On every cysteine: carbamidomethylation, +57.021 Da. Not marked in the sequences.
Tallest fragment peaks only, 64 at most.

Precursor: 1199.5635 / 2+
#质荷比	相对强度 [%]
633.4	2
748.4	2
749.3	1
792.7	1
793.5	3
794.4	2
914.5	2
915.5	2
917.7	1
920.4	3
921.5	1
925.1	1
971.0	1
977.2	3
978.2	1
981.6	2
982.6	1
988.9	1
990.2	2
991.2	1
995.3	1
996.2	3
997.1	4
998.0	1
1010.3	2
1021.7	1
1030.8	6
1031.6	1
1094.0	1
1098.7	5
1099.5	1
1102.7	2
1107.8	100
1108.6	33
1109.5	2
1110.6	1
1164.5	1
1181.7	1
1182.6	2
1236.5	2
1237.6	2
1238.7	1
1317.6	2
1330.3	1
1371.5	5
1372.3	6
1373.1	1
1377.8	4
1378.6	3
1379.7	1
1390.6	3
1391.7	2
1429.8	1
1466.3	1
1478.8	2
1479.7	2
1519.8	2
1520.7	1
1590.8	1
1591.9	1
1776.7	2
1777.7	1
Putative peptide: ALPGPGEGEAEGEGGAVGDDLTMLR - near certain
Calculated mass: 2397.1118 Da
Error: +0.3 ppm
Bond coverage: 4 of 24
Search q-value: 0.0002
Source protein: SAP domain-containing protein (CHLRE_13g607500v5, A0A2K3D1K3)
Precursor neutral mass: 2397.112 Da
Order taken from the database: A1-L2, P3-G4, P5-E11, G12-V17, G18-R25
Peak identities: 920.4 (y8+), 1390.6 (y14+), 1030.8 (y21++), 1107.8 (y23++), 1098.7 (y23-H2O++), 921.5 (y8+ isotope), 1391.7 (y14+ isotope)

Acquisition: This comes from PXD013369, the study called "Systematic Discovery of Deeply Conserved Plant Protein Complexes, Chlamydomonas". Sampled organism(s): Chlamydomonas reinhardtii. The sample: run type: fraction series; strain: UTEX 2337 (cell wall-less); material: whole cells; extract: nuclear extract (CelLytic PN kit); method: size exclusion fractionation (BioSep-SEC-s4000), Orbitrap Fusion; fraction: 14. Digested with trypsin. MS2 resolution: low (0.5 m/z tolerance).